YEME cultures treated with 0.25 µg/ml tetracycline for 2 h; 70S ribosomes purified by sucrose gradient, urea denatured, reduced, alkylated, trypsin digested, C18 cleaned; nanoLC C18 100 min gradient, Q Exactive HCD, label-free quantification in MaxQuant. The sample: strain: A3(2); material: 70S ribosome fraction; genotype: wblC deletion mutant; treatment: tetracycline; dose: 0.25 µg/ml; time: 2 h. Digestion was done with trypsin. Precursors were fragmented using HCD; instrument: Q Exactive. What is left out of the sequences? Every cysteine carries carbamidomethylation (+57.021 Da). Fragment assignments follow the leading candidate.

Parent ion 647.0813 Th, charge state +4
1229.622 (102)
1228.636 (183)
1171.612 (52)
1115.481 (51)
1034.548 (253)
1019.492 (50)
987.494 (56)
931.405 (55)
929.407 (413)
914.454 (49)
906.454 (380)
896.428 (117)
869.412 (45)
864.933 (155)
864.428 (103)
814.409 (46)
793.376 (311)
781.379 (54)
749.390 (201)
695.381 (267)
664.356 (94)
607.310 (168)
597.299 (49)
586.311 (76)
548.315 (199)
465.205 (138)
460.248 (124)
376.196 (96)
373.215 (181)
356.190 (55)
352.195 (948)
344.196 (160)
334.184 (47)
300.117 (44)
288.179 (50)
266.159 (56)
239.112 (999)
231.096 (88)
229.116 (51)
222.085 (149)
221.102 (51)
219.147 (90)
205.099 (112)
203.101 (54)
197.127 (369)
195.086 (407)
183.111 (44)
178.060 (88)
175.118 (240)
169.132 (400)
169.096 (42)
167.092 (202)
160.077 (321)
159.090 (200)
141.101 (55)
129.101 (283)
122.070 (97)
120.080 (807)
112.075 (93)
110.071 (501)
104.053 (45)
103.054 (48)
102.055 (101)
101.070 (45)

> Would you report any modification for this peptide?
Yep: oxidation on M11.

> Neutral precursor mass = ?
M = (m/z − 1.00728) × 4 = 2584.296 Da.

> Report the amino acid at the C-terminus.
Residue: arginine (R).

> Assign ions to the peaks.
175.12 y1, 373.22 y3, 460.25 y4, 607.31 y5, 793.38 y7, 906.45 y8, 1034.55 y9, 1171.61 y10, 586.31 y10²⁺, 1228.64 y11, 664.36 y12²⁺, 781.38 y14²⁺, 896.43 y16²⁺, 1019.49 y18²⁺, 239.11 b2, 352.20 b3, 548.32 b5, 695.38 b6, 356.19 y3-NH3, 749.39 y14-CH4SO²⁺, 864.43 y16-CH4SO²⁺, 987.49 y18-CH4SO²⁺, 221.10 b2-H2O, 334.18 b3-H2O, 167.09 internal GH-CO, 169.13 internal PV-CO, 195.09 internal GH, 197.13 internal PV, 203.10 internal TE-CO, 231.10 internal TE, 266.16 internal HK, 344.20 internal PVF, 102.06 immonium E, 104.05 immonium M, 110.07 immonium H, 120.08 immonium F, 864.93 y16-CH4SO²⁺ M+1

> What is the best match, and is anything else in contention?
THIPVFVTESM[Oxidation]VGHKLGEFSPTR, 99%

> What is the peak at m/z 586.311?
Peak at m/z 586.311, assigned y10²⁺: the last 10 residues (HKLGEFSPTR), charge 2+.